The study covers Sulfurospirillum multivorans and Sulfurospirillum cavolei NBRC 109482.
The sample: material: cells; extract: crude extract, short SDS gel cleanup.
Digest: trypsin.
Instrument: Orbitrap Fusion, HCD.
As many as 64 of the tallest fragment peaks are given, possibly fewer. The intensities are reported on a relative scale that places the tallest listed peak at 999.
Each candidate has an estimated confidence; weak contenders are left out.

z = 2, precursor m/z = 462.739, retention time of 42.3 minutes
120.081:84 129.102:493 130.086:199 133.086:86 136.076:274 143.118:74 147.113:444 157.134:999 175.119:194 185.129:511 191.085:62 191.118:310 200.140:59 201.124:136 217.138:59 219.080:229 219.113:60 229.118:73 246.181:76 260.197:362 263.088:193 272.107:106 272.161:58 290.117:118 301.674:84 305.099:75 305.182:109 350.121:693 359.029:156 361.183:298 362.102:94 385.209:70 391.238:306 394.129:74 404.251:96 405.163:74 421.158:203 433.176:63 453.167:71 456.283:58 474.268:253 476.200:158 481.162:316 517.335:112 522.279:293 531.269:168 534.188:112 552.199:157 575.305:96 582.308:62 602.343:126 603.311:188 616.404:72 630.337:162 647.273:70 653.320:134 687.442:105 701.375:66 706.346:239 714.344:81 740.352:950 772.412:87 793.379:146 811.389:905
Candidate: IASMMMIK (prob. 99%)
Modified residues: none; Elemental formula: C39H73N9O10S3; Bond coverage: 7 of 7; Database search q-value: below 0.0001; Measured neutral mass: 923.463 Da
Labelled peaks: 129.102 y1-H2O; 130.086 y1-NH3; 147.113 y1; 157.134 a2; 185.129 b2; 191.085 SM-CO internal; 219.080 SM internal; 260.197 y2; 263.088 MM internal; 272.107 ASM-H2O internal; 272.161 b3; 290.117 ASM internal; 350.121 SMM internal; 391.238 y3; 394.129 MMM internal; 421.158 ASMM internal; 481.162 SMMM internal; 522.279 y4; 647.273 b6-H2O; 653.320 y5; 740.352 y6; 793.379 y7-H2O; 811.389 y7